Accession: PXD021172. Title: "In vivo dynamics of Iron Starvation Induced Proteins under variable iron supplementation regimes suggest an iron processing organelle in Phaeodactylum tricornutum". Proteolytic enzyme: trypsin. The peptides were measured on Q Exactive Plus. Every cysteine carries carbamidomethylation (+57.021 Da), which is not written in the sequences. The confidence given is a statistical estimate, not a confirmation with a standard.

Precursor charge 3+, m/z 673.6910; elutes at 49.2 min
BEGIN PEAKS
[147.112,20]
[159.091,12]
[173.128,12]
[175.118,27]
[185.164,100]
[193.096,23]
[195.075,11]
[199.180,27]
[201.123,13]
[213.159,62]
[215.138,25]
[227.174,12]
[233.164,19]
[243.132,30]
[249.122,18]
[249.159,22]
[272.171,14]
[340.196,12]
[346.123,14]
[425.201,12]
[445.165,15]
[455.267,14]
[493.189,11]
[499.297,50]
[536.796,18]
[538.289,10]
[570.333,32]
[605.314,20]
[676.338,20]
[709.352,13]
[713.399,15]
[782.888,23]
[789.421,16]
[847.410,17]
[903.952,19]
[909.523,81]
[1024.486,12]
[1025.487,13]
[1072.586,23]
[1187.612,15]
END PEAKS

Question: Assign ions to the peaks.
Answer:
175.118  y1+ +R
499.297  y4+ +PQV
570.333  y5+ +A
909.523  y8+ +PNK
455.267  y8++
1072.586  y9+ +Y
536.796  y9++
1187.612  y10+ +D
709.352  y12++ +TE
782.888  y13++ +F
847.410  y14++ +E
903.952  y15++ +L
213.159  b2+ +LV
185.164  a2+
215.138  internal LE-CO
243.132  internal LE
249.122  internal FT
340.196  internal PNK
346.123  internal TED
493.189  internal FTED

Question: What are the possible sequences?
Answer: LVLEFTEDYPNKAPQVR
Confidence: 99%